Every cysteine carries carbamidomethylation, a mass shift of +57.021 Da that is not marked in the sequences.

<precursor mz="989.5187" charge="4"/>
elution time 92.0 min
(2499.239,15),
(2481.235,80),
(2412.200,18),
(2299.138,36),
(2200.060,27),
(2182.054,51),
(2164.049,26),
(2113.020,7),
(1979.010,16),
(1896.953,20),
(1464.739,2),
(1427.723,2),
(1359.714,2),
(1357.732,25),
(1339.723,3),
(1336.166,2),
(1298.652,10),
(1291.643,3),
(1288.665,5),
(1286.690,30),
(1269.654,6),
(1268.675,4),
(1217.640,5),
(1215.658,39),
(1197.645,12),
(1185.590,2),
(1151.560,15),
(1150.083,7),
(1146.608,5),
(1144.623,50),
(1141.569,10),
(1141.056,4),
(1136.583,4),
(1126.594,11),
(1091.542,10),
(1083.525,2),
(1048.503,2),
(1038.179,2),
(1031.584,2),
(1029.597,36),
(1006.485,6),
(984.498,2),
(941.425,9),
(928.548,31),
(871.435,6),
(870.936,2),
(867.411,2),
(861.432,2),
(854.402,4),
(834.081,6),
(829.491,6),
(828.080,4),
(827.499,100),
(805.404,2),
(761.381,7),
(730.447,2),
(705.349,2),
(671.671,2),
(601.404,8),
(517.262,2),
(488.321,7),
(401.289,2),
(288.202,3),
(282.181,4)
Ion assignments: y2 288.20, y3 401.29, y4 488.32, y5 601.40, y6 730.45, y7 827.50, y8 928.55, y9 1029.60, y10 1144.62, y11 1215.66, y12 1286.69, y13 1357.73, b5 517.26, b8 854.40, b9 941.43, b11 1151.56, b12 1298.65, b15++ 870.94, b17 1896.95, b18++ 1006.49, b19 2113.02, b20 2200.06, b21 2299.14, b21++ 1150.08, b22 2412.20, b23 2499.24, b34+++ 1185.59, y10-H2O 1126.59, y11-H2O 1197.65, y12-H2O 1268.68, y12-NH3 1269.65, y13-H2O 1339.72, b13-NH3++ 705.35, b19-NH3++ 1048.50, b20-H2O 2182.05, b20-H2O++ 1091.54, b21-H2O++ 1141.06, b21-NH3++ 1141.57, b23-H2O 2481.24
What it could be: {"STTNIAEHSPLFKQWGVDTSVLSVAAADTTPELSILR": "high, 99%"}
Formula: C175H280N46O58; Precursor mass error: +2.1 ppm; Matched intensity: 85%; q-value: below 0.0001; Organism: Sordaria macrospora

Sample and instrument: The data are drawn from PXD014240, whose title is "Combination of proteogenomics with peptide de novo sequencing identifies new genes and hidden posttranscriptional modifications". The biological material was derived from Sordaria macrospora. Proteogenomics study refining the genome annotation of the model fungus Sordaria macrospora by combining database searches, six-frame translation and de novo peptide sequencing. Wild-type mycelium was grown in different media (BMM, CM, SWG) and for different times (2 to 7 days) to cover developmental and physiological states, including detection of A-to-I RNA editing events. Sample conditions: strain: R19027 (wild type); genotype: wild type; genome: PRJNA391581; material: mycelium; time: 7 days; medium: BMM liquid medium; method: trypsin digestion, pH 8. Protease: trypsin.